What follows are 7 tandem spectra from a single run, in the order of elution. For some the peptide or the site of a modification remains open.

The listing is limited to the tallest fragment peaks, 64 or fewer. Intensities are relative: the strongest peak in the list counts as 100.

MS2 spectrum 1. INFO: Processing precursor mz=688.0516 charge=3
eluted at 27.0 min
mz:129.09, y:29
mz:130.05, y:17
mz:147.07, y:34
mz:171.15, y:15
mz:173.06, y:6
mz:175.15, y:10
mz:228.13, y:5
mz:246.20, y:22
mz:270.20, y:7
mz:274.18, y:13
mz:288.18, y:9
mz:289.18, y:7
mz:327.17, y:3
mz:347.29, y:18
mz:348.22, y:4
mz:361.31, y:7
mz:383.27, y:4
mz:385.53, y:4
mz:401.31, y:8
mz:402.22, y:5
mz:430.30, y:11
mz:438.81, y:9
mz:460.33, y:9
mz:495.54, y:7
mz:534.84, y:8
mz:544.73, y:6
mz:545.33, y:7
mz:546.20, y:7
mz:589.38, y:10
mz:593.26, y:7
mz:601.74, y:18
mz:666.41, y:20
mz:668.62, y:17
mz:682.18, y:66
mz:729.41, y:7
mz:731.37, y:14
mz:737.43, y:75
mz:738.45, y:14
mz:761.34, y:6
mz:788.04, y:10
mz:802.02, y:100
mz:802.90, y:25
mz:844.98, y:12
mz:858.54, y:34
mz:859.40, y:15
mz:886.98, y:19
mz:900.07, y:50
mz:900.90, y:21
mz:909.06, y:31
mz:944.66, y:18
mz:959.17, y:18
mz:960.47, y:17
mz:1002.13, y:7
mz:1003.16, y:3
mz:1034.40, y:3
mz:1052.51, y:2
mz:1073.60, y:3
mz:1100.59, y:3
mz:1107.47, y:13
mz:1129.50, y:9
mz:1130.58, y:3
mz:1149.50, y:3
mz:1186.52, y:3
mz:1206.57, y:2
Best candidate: [+42.0106]-RVKHPSEIVNVGDEITVK [outside chance]; or RVK[+42.0106]HPSEIVNVGDEITVK [outside chance]
Precursor neutral mass: 2061.133 Da
Labelled peaks (first sequence):
mz:129.09, y:29, label:y1-H2O
mz:130.05, y:17, label:?
mz:147.07, y:34, label:y1
mz:171.15, y:15, label:a1
mz:173.06, y:6, label:?
mz:175.15, y:10, label:?
mz:228.13, y:5, label:y2-H2O
mz:246.20, y:22, label:y2
mz:270.20, y:7, label:a2
mz:274.18, y:13, label:?
mz:288.18, y:9, label:?
mz:289.18, y:7, label:?
mz:327.17, y:3, label:?
mz:347.29, y:18, label:y3
mz:348.22, y:4, label:?
mz:361.31, y:7, label:?
mz:383.27, y:4, label:?
mz:385.53, y:4, label:?
mz:401.31, y:8, label:?
mz:402.22, y:5, label:?
mz:430.30, y:11, label:?
mz:438.81, y:9, label:b7^2+
mz:460.33, y:9, label:y4
mz:495.54, y:7, label:b8^2+
mz:534.84, y:8, label:?
mz:544.73, y:6, label:b9^2+
mz:545.33, y:7, label:?
mz:546.20, y:7, label:?
mz:589.38, y:10, label:y5
mz:593.26, y:7, label:?
mz:601.74, y:18, label:b10^2+
mz:666.41, y:20, label:?
mz:668.62, y:17, label:?
mz:682.18, y:66, label:precursor-H2O^3+
mz:729.41, y:7, label:b6-H2O
mz:731.37, y:14, label:?
mz:737.43, y:75, label:b13^2+
mz:738.45, y:14, label:?
mz:761.34, y:6, label:y7
mz:788.04, y:10, label:?
mz:802.02, y:100, label:b14^2+
mz:802.90, y:25, label:?
mz:844.98, y:12, label:?
mz:858.54, y:34, label:b15^2+
mz:859.40, y:15, label:?
mz:886.98, y:19, label:?
mz:900.07, y:50, label:b16-H2O^2+
mz:900.90, y:21, label:?
mz:909.06, y:31, label:b16^2+
mz:944.66, y:18, label:?
mz:959.17, y:18, label:?
mz:960.47, y:17, label:?
mz:1002.13, y:7, label:?
mz:1003.16, y:3, label:?
mz:1034.40, y:3, label:?
mz:1052.51, y:2, label:?
mz:1073.60, y:3, label:y10
mz:1100.59, y:3, label:?
mz:1107.47, y:13, label:?
mz:1129.50, y:9, label:?
mz:1130.58, y:3, label:?
mz:1149.50, y:3, label:?
mz:1186.52, y:3, label:y11
mz:1206.57, y:2, label:?

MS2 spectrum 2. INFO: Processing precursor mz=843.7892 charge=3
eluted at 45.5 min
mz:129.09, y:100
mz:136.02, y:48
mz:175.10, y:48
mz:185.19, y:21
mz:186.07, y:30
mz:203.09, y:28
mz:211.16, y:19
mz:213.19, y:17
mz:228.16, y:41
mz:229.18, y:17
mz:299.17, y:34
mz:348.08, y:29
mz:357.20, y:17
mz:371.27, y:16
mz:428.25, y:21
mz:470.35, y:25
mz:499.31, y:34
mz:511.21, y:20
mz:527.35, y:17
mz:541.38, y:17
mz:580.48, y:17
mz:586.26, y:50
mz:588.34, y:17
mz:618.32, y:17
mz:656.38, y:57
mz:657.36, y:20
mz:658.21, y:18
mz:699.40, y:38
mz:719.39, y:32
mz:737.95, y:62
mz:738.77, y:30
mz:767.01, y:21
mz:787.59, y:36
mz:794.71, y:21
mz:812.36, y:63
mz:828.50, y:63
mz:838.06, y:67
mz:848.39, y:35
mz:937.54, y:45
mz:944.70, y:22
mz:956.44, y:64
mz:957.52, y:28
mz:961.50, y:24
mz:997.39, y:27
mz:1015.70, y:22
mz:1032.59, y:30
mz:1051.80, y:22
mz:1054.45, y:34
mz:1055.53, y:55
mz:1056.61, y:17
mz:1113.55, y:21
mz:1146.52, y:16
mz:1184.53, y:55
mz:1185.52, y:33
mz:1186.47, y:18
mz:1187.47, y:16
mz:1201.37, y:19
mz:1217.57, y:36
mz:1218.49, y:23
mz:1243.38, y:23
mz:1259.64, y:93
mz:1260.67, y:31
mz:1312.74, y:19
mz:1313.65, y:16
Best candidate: K[+42.0470]TVVADGVGQGYKEVQEISPNLR [outside chance]
Precursor neutral mass: 2528.346 Da
Labelled peaks:
mz:129.09, y:100, label:?
mz:136.02, y:48, label:Y immonium
mz:175.10, y:48, label:y1
mz:185.19, y:21, label:?
mz:186.07, y:30, label:b3^2+
mz:203.09, y:28, label:?
mz:211.16, y:19, label:?
mz:213.19, y:17, label:?
mz:228.16, y:41, label:?
mz:229.18, y:17, label:?
mz:299.17, y:34, label:?
mz:348.08, y:29, label:?
mz:357.20, y:17, label:b7^2+
mz:371.27, y:16, label:b3
mz:428.25, y:21, label:?
mz:470.35, y:25, label:b4
mz:499.31, y:34, label:y4
mz:511.21, y:20, label:?
mz:527.35, y:17, label:?
mz:541.38, y:17, label:b5
mz:580.48, y:17, label:?
mz:586.26, y:50, label:y5
mz:588.34, y:17, label:?
mz:618.32, y:17, label:?
mz:656.38, y:57, label:b6
mz:657.36, y:20, label:b6 iso1
mz:658.21, y:18, label:?
mz:699.40, y:38, label:y6
mz:719.39, y:32, label:?
mz:737.95, y:62, label:b14^2+
mz:738.77, y:30, label:?
mz:767.01, y:21, label:y13^2+
mz:787.59, y:36, label:b15^2+
mz:794.71, y:21, label:?
mz:812.36, y:63, label:b8
mz:828.50, y:63, label:y7
mz:838.06, y:67, label:precursor-H2O^3+
mz:848.39, y:35, label:?
mz:937.54, y:45, label:y17^2+
mz:944.70, y:22, label:?
mz:956.44, y:64, label:y8
mz:957.52, y:28, label:y8 iso1
mz:961.50, y:24, label:?
mz:997.39, y:27, label:b10
mz:1015.70, y:22, label:?
mz:1032.59, y:30, label:?
mz:1051.80, y:22, label:?
mz:1054.45, y:34, label:b11
mz:1055.53, y:55, label:y9
mz:1056.61, y:17, label:y9 iso1
mz:1113.55, y:21, label:?
mz:1146.52, y:16, label:?
mz:1184.53, y:55, label:y10
mz:1185.52, y:33, label:y10 iso1
mz:1186.47, y:18, label:?
mz:1187.47, y:16, label:?
mz:1201.37, y:19, label:?
mz:1217.57, y:36, label:b12
mz:1218.49, y:23, label:b12 iso1
mz:1243.38, y:23, label:?
mz:1259.64, y:93, label:?
mz:1260.67, y:31, label:?
mz:1312.74, y:19, label:y11
mz:1313.65, y:16, label:y11 iso1

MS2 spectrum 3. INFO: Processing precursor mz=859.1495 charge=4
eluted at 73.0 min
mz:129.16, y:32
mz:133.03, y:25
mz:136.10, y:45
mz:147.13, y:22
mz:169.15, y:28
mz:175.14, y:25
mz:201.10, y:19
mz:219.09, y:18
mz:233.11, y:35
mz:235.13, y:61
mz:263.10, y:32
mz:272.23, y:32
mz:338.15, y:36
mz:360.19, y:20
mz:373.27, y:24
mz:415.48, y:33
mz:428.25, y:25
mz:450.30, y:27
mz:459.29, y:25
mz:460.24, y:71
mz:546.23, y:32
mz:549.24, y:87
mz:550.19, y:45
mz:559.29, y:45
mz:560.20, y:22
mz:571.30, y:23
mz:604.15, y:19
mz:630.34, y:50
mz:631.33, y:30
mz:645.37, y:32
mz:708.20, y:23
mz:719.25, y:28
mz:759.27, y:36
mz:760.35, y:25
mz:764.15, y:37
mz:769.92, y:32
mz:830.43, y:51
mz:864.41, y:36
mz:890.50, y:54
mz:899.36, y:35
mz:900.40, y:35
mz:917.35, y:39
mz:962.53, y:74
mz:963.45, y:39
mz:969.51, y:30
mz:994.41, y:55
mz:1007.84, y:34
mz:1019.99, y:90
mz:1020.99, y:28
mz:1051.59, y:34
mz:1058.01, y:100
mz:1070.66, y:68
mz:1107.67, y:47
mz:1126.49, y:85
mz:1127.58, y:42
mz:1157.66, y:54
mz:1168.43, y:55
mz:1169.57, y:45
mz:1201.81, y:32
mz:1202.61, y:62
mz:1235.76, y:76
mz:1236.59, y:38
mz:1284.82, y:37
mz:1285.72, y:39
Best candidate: RYPEVNASIDGDDVVYHNYFDVSM[+15.9949]AVSTPR as its M+1 isotope [favoured]; or RYPEVNASIDGDDVVYHN[+0.9840]YFDVSM[+15.9949]AVSTPR [outside chance]
Precursor neutral mass: 3432.569 Da (M+1 peak)
Labelled peaks (first sequence):
mz:129.16, y:32, label:a1
mz:133.03, y:25, label:?
mz:136.10, y:45, label:Y immonium
mz:147.13, y:22, label:?
mz:169.15, y:28, label:?
mz:175.14, y:25, label:y1
mz:201.10, y:19, label:?
mz:219.09, y:18, label:?
mz:233.11, y:35, label:?
mz:235.13, y:61, label:?
mz:263.10, y:32, label:?
mz:272.23, y:32, label:y2
mz:338.15, y:36, label:?
mz:360.19, y:20, label:?
mz:373.27, y:24, label:y3
mz:415.48, y:33, label:?
mz:428.25, y:25, label:?
mz:450.30, y:27, label:b8-H2O^2+
mz:459.29, y:25, label:b8^2+
mz:460.24, y:71, label:y4
mz:546.23, y:32, label:b4
mz:549.24, y:87, label:?
mz:550.19, y:45, label:?
mz:559.29, y:45, label:y5
mz:560.20, y:22, label:y5 iso1
mz:571.30, y:23, label:?
mz:604.15, y:19, label:?
mz:630.34, y:50, label:y6
mz:631.33, y:30, label:?
mz:645.37, y:32, label:b5
mz:708.20, y:23, label:?
mz:719.25, y:28, label:?
mz:759.27, y:36, label:b6
mz:760.35, y:25, label:?
mz:764.15, y:37, label:?
mz:769.92, y:32, label:?
mz:830.43, y:51, label:b7
mz:864.41, y:36, label:y8
mz:890.50, y:54, label:?
mz:899.36, y:35, label:?
mz:900.40, y:35, label:?
mz:917.35, y:39, label:b8
mz:962.53, y:74, label:?
mz:963.45, y:39, label:y9
mz:969.51, y:30, label:?
mz:994.41, y:55, label:?
mz:1007.84, y:34, label:?
mz:1019.99, y:90, label:?
mz:1020.99, y:28, label:?
mz:1051.59, y:34, label:?
mz:1058.01, y:100, label:?
mz:1070.66, y:68, label:?
mz:1107.67, y:47, label:?
mz:1126.49, y:85, label:?
mz:1127.58, y:42, label:?
mz:1157.66, y:54, label:?
mz:1168.43, y:55, label:?
mz:1169.57, y:45, label:?
mz:1201.81, y:32, label:?
mz:1202.61, y:62, label:b11
mz:1235.76, y:76, label:b21^2+
mz:1236.59, y:38, label:?
mz:1284.82, y:37, label:?
mz:1285.72, y:39, label:?

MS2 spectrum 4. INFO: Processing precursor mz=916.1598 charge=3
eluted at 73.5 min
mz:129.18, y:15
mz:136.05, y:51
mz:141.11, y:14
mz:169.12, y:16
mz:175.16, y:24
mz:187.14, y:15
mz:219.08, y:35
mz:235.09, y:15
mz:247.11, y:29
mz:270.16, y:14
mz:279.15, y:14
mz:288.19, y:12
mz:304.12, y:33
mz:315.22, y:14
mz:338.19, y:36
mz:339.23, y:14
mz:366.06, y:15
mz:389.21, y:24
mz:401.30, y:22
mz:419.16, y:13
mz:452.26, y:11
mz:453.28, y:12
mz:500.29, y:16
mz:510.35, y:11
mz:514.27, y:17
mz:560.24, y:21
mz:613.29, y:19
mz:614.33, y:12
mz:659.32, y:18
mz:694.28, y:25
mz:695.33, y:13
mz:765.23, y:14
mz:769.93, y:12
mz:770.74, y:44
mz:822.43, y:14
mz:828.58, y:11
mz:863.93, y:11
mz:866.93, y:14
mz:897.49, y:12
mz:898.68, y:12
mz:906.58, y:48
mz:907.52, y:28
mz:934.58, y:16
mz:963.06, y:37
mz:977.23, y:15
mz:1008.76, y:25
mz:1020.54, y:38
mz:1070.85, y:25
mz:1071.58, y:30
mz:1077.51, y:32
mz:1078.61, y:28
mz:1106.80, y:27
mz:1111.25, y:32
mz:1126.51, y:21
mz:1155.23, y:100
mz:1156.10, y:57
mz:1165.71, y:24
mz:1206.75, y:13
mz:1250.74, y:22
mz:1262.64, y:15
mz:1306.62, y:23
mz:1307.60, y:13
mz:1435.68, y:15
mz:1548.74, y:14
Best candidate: FVGINQAGQVALLQTQ[+0.9840]GNPDGHVILR [uncertain]; or FVGINQAGQVALLQTQGN[+0.9840]PDGHVILR [outside chance]; or FVGINQAGQVALLQ[+0.9840]TQGNPDGHVILR [outside chance]
Precursor neutral mass: 2745.458 Da
Labelled peaks (first sequence):
mz:129.18, y:15, label:?
mz:136.05, y:51, label:?
mz:141.11, y:14, label:?
mz:169.12, y:16, label:?
mz:175.16, y:24, label:y1
mz:187.14, y:15, label:?
mz:219.08, y:35, label:a2
mz:235.09, y:15, label:?
mz:247.11, y:29, label:b2
mz:270.16, y:14, label:y2-H2O
mz:279.15, y:14, label:?
mz:288.19, y:12, label:y2
mz:304.12, y:33, label:b3
mz:315.22, y:14, label:?
mz:338.19, y:36, label:?
mz:339.23, y:14, label:?
mz:366.06, y:15, label:?
mz:389.21, y:24, label:a4
mz:401.30, y:22, label:y3
mz:419.16, y:13, label:?
mz:452.26, y:11, label:?
mz:453.28, y:12, label:?
mz:500.29, y:16, label:y4
mz:510.35, y:11, label:?
mz:514.27, y:17, label:b5-NH3
mz:560.24, y:21, label:?
mz:613.29, y:19, label:?
mz:614.33, y:12, label:?
mz:659.32, y:18, label:b6
mz:694.28, y:25, label:y6
mz:695.33, y:13, label:y6 iso1
mz:765.23, y:14, label:?
mz:769.93, y:12, label:?
mz:770.74, y:44, label:b15^2+
mz:822.43, y:14, label:y15-H2O^2+
mz:828.58, y:11, label:?
mz:863.93, y:11, label:b17^2+
mz:866.93, y:14, label:y16^2+
mz:897.49, y:12, label:b9-H2O
mz:898.68, y:12, label:?
mz:906.58, y:48, label:y8
mz:907.52, y:28, label:y8 iso1
mz:934.58, y:16, label:?
mz:963.06, y:37, label:?
mz:977.23, y:15, label:?
mz:1008.76, y:25, label:?
mz:1020.54, y:38, label:y9
mz:1070.85, y:25, label:?
mz:1071.58, y:30, label:?
mz:1077.51, y:32, label:y10
mz:1078.61, y:28, label:?
mz:1106.80, y:27, label:?
mz:1111.25, y:32, label:?
mz:1126.51, y:21, label:?
mz:1155.23, y:100, label:?
mz:1156.10, y:57, label:?
mz:1165.71, y:24, label:y22^2+
mz:1206.75, y:13, label:?
mz:1250.74, y:22, label:y24^2+
mz:1262.64, y:15, label:?
mz:1306.62, y:23, label:?
mz:1307.60, y:13, label:y12
mz:1435.68, y:15, label:y13
mz:1548.74, y:14, label:y14

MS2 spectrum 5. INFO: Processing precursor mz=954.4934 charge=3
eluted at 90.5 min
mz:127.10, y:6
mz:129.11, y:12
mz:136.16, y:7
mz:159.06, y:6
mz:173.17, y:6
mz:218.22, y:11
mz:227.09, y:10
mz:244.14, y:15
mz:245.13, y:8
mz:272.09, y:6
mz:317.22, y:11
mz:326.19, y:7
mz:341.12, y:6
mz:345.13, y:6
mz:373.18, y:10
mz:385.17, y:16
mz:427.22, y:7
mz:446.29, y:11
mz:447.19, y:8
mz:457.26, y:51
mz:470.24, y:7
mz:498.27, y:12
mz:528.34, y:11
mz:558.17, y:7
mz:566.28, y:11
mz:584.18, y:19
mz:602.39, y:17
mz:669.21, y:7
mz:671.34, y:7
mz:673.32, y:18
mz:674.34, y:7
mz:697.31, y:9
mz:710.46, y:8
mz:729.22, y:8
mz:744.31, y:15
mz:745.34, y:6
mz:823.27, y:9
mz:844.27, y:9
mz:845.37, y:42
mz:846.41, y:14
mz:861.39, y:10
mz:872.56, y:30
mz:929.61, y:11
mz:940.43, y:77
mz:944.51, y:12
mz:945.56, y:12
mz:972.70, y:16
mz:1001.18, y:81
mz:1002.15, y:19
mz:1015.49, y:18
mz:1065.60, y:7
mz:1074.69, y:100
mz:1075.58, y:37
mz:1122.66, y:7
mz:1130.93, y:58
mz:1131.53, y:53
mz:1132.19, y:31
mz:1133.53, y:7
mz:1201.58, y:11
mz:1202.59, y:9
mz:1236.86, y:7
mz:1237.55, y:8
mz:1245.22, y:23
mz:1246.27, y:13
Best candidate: AGDEGK[+43.0058]LFGSIGTRDIADAVTAAGVEVAK [probable]
Explained intensity: 55%
Precursor neutral mass: 2860.458 Da
Stretches of unproven order: A1-D3, G5-K6, S10-I11, G12-I16, A17-D18, G24-V25, A28-K29
Labelled peaks:
mz:127.10, y:6, label:?
mz:129.11, y:12, label:b2 or y1-H2O
mz:136.16, y:7, label:?
mz:159.06, y:6, label:y3^2+
mz:173.17, y:6, label:?
mz:218.22, y:11, label:y2
mz:227.09, y:10, label:?
mz:244.14, y:15, label:b3
mz:245.13, y:8, label:?
mz:272.09, y:6, label:?
mz:317.22, y:11, label:y3
mz:326.19, y:7, label:?
mz:341.12, y:6, label:?
mz:345.13, y:6, label:a4
mz:373.18, y:10, label:b4
mz:385.17, y:16, label:?
mz:427.22, y:7, label:?
mz:446.29, y:11, label:y4
mz:447.19, y:8, label:?
mz:457.26, y:51, label:?
mz:470.24, y:7, label:?
mz:498.27, y:12, label:?
mz:528.34, y:11, label:y5-NH3
mz:558.17, y:7, label:?
mz:566.28, y:11, label:?
mz:584.18, y:19, label:b6-NH3 or y6-H2O
mz:602.39, y:17, label:y6
mz:669.21, y:7, label:?
mz:671.34, y:7, label:?
mz:673.32, y:18, label:y7
mz:674.34, y:7, label:y7 iso1
mz:697.31, y:9, label:b7-NH3
mz:710.46, y:8, label:?
mz:729.22, y:8, label:?
mz:744.31, y:15, label:y8
mz:745.34, y:6, label:y8 iso1
mz:823.27, y:9, label:?
mz:844.27, y:9, label:y17^2+ or b8-NH3
mz:845.37, y:42, label:y9
mz:846.41, y:14, label:y9 iso1
mz:861.39, y:10, label:b8
mz:872.56, y:30, label:y18^2+
mz:929.61, y:11, label:?
mz:940.43, y:77, label:?
mz:944.51, y:12, label:y10
mz:945.56, y:12, label:?
mz:972.70, y:16, label:y20^2+
mz:1001.18, y:81, label:y21^2+
mz:1002.15, y:19, label:?
mz:1015.49, y:18, label:y11
mz:1065.60, y:7, label:y22-H2O^2+
mz:1074.69, y:100, label:y22^2+
mz:1075.58, y:37, label:?
mz:1122.66, y:7, label:?
mz:1130.93, y:58, label:?
mz:1131.53, y:53, label:y23^2+
mz:1132.19, y:31, label:?
mz:1133.53, y:7, label:?
mz:1201.58, y:11, label:y13
mz:1202.59, y:9, label:y13 iso1
mz:1236.86, y:7, label:?
mz:1237.55, y:8, label:?
mz:1245.22, y:23, label:y25^2+
mz:1246.27, y:13, label:?

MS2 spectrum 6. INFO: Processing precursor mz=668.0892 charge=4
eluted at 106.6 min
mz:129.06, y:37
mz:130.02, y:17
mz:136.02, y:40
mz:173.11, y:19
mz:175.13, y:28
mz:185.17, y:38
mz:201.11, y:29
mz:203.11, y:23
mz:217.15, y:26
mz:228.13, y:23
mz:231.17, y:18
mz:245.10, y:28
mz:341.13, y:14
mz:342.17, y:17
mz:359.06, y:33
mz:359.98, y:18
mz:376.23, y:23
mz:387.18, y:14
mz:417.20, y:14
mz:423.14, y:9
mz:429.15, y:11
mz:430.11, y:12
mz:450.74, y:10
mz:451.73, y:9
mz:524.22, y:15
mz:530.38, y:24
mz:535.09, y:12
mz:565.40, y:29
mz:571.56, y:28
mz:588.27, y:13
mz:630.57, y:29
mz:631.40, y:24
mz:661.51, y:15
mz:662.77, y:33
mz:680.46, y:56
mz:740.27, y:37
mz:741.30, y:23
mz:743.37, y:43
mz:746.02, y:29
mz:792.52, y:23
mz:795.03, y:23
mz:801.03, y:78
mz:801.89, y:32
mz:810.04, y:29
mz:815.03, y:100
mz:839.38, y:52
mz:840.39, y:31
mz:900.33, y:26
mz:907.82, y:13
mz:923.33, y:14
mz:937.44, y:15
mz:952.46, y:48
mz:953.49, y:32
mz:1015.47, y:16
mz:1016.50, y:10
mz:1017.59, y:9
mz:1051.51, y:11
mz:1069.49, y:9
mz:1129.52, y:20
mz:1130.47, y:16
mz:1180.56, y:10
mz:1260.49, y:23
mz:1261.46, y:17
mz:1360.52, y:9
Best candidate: KFFPGYVLVQMVMNDASW[+31.9898]HLVR [probable]
Explained intensity: 44%
Precursor neutral mass: 2668.328 Da
Stretches of unproven order: K1-F3, P4-Y6, A16-W18, L20-V21
Labelled peaks:
mz:129.06, y:37, label:?
mz:130.02, y:17, label:?
mz:136.02, y:40, label:Y immonium
mz:173.11, y:19, label:?
mz:175.13, y:28, label:y1
mz:185.17, y:38, label:?
mz:201.11, y:29, label:?
mz:203.11, y:23, label:?
mz:217.15, y:26, label:?
mz:228.13, y:23, label:?
mz:231.17, y:18, label:?
mz:245.10, y:28, label:?
mz:341.13, y:14, label:?
mz:342.17, y:17, label:?
mz:359.06, y:33, label:?
mz:359.98, y:18, label:?
mz:376.23, y:23, label:?
mz:387.18, y:14, label:y3
mz:417.20, y:14, label:?
mz:423.14, y:9, label:b3
mz:429.15, y:11, label:?
mz:430.11, y:12, label:?
mz:450.74, y:10, label:y7^2+
mz:451.73, y:9, label:?
mz:524.22, y:15, label:y4
mz:530.38, y:24, label:?
mz:535.09, y:12, label:?
mz:565.40, y:29, label:y9^2+
mz:571.56, y:28, label:?
mz:588.27, y:13, label:?
mz:630.57, y:29, label:?
mz:631.40, y:24, label:?
mz:661.51, y:15, label:?
mz:662.77, y:33, label:?
mz:680.46, y:56, label:y11^2+
mz:740.27, y:37, label:b6
mz:741.30, y:23, label:b6 iso1
mz:743.37, y:43, label:?
mz:746.02, y:29, label:y12^2+
mz:792.52, y:23, label:?
mz:795.03, y:23, label:?
mz:801.03, y:78, label:y13-H2O^2+
mz:801.89, y:32, label:?
mz:810.04, y:29, label:y13^2+
mz:815.03, y:100, label:?
mz:839.38, y:52, label:b7
mz:840.39, y:31, label:b7 iso1
mz:900.33, y:26, label:y7
mz:907.82, y:13, label:?
mz:923.33, y:14, label:?
mz:937.44, y:15, label:?
mz:952.46, y:48, label:b8
mz:953.49, y:32, label:b8 iso1
mz:1015.47, y:16, label:y8
mz:1016.50, y:10, label:y8 iso1
mz:1017.59, y:9, label:?
mz:1051.51, y:11, label:b9
mz:1069.49, y:9, label:?
mz:1129.52, y:20, label:y9
mz:1130.47, y:16, label:y9 iso1
mz:1180.56, y:10, label:?
mz:1260.49, y:23, label:y10
mz:1261.46, y:17, label:y10 iso1
mz:1360.52, y:9, label:?

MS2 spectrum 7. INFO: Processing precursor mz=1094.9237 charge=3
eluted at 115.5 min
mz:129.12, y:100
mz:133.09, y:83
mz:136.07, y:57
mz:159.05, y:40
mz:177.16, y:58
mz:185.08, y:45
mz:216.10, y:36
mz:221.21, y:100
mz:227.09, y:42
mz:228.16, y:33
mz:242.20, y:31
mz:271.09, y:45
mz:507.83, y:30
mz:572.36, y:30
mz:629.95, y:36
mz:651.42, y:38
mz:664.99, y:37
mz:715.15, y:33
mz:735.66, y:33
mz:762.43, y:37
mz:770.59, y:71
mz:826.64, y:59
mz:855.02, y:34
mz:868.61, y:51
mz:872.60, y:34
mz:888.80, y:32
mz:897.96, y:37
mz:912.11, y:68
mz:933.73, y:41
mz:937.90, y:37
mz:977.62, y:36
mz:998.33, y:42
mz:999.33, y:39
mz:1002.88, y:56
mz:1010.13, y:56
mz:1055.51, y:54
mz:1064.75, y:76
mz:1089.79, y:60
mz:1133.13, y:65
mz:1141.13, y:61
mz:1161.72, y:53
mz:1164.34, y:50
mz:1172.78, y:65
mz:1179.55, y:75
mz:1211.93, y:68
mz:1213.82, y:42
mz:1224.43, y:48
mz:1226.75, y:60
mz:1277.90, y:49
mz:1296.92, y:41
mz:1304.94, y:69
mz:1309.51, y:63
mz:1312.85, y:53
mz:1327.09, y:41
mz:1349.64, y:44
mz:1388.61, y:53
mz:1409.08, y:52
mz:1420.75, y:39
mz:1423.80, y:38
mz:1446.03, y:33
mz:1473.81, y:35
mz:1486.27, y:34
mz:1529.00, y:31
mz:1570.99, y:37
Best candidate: AISSSAISKAVSGASAGDYSDAIETLLTAIAVIK as its M+2 isotope [uncertain]
Precursor neutral mass: 3281.749 Da (M+2 peak)
Labelled peaks:
mz:129.12, y:100, label:y1-H2O
mz:133.09, y:83, label:?
mz:136.07, y:57, label:Y immonium
mz:159.05, y:40, label:?
mz:177.16, y:58, label:?
mz:185.08, y:45, label:b2
mz:216.10, y:36, label:?
mz:221.21, y:100, label:?
mz:227.09, y:42, label:?
mz:228.16, y:33, label:?
mz:242.20, y:31, label:y2-H2O
mz:271.09, y:45, label:?
mz:507.83, y:30, label:?
mz:572.36, y:30, label:?
mz:629.95, y:36, label:?
mz:651.42, y:38, label:?
mz:664.99, y:37, label:?
mz:715.15, y:33, label:?
mz:735.66, y:33, label:?
mz:762.43, y:37, label:?
mz:770.59, y:71, label:?
mz:826.64, y:59, label:?
mz:855.02, y:34, label:?
mz:868.61, y:51, label:?
mz:872.60, y:34, label:?
mz:888.80, y:32, label:?
mz:897.96, y:37, label:?
mz:912.11, y:68, label:?
mz:933.73, y:41, label:?
mz:937.90, y:37, label:?
mz:977.62, y:36, label:?
mz:998.33, y:42, label:?
mz:999.33, y:39, label:?
mz:1002.88, y:56, label:?
mz:1010.13, y:56, label:?
mz:1055.51, y:54, label:b23^2+
mz:1064.75, y:76, label:?
mz:1089.79, y:60, label:?
mz:1133.13, y:65, label:?
mz:1141.13, y:61, label:?
mz:1161.72, y:53, label:?
mz:1164.34, y:50, label:?
mz:1172.78, y:65, label:?
mz:1179.55, y:75, label:?
mz:1211.93, y:68, label:?
mz:1213.82, y:42, label:?
mz:1224.43, y:48, label:?
mz:1226.75, y:60, label:?
mz:1277.90, y:49, label:?
mz:1296.92, y:41, label:?
mz:1304.94, y:69, label:?
mz:1309.51, y:63, label:?
mz:1312.85, y:53, label:?
mz:1327.09, y:41, label:?
mz:1349.64, y:44, label:?
mz:1388.61, y:53, label:b16
mz:1409.08, y:52, label:?
mz:1420.75, y:39, label:?
mz:1423.80, y:38, label:?
mz:1446.03, y:33, label:?
mz:1473.81, y:35, label:?
mz:1486.27, y:34, label:?
mz:1529.00, y:31, label:?
mz:1570.99, y:37, label:?

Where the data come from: The protein sample was treated with trypsin for digestion. Precursors were fragmented using HCD; instrument: Orbitrap Fusion. Fragment masses are of low resolution, good to about 0.5 m/z.